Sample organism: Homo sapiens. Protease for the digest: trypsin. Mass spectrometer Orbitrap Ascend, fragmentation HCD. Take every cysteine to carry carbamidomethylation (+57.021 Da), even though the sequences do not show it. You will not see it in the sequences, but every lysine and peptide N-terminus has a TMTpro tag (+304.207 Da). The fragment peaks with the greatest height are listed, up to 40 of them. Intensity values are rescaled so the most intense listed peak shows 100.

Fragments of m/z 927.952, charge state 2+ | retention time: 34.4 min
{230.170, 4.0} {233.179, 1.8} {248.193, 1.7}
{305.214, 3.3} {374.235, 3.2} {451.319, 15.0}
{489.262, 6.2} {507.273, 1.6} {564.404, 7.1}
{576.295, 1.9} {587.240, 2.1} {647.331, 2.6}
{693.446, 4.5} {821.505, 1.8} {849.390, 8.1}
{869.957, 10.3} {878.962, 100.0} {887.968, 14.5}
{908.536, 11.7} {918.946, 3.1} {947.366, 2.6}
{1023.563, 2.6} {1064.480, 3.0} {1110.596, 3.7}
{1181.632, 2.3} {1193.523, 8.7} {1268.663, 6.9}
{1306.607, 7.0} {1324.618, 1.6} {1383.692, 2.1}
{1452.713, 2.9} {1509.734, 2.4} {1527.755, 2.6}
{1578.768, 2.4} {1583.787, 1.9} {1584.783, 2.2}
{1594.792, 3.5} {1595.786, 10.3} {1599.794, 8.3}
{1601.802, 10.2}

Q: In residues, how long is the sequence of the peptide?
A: Its length is 11 residues.

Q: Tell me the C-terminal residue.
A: Lysine, i.e. K.

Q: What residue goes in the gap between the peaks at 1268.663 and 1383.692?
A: Gap: 115.029 | Match: aspartate (D) | Residue mass: 115.027

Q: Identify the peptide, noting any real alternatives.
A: S(ph)DSASDSQEIK [99%]

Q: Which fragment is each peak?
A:
whole tag: 305.214
y1+: 451.319
b2-H3PO4+: 489.262
y2+: 564.404
b3-H3PO4+: 576.295
b2+: 587.240
b4-H3PO4+: 647.331
y3+: 693.446
y4+: 821.505
b6-H3PO4+: 849.390
precursor-H3PO4++: 878.962
y5+: 908.536
precursor-H2O++: 918.946
b6+: 947.366
y6+: 1023.563
b8-H3PO4+: 1064.480
y7+: 1110.596
y8+: 1181.632
b9-H3PO4+: 1193.523
y9+: 1268.663
b10-H3PO4+: 1306.607
y10+: 1383.692